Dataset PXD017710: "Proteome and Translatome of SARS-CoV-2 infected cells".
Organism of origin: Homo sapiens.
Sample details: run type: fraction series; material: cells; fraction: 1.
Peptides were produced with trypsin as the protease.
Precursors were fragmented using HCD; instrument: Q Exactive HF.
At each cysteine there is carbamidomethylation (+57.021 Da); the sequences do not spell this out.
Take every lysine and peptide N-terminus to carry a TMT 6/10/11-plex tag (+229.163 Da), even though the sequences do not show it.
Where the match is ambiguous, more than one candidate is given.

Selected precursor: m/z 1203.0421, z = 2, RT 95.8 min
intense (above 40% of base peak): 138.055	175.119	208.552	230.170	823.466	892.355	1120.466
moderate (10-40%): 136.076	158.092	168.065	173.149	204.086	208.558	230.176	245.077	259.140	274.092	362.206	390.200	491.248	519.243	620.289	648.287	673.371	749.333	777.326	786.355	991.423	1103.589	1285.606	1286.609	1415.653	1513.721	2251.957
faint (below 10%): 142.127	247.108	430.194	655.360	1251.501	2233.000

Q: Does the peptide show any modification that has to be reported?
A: None to report.

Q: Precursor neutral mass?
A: The value is 2404.070 Da, the product of (m/z − 1.00728) and 2.

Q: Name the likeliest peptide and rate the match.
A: CEEEDVEMSEDAYTVLTR (confidence 99%)

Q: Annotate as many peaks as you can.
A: 230.170 intact tag, 892.355 b5, 823.466 y7, 175.119 y1, 1120.466 b7, 136.076 Y immonium, 390.200 b1, 491.248 a2, 362.206 a1, 991.423 b6, 519.243 b2, 648.287 b3, 777.326 b4, 158.092 y1-NH3, 1513.721 y13, 620.289 a3, 259.140 y2-NH3, 749.333 a4, 1285.606 y11, 245.077 int ED, 1251.501 b8

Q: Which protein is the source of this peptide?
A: RuvB-like 2 (RUVBL2, Q9Y230), residues 375 to 392.

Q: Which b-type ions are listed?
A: b1, b2, b3, b4, b5, b6, b7 and b8.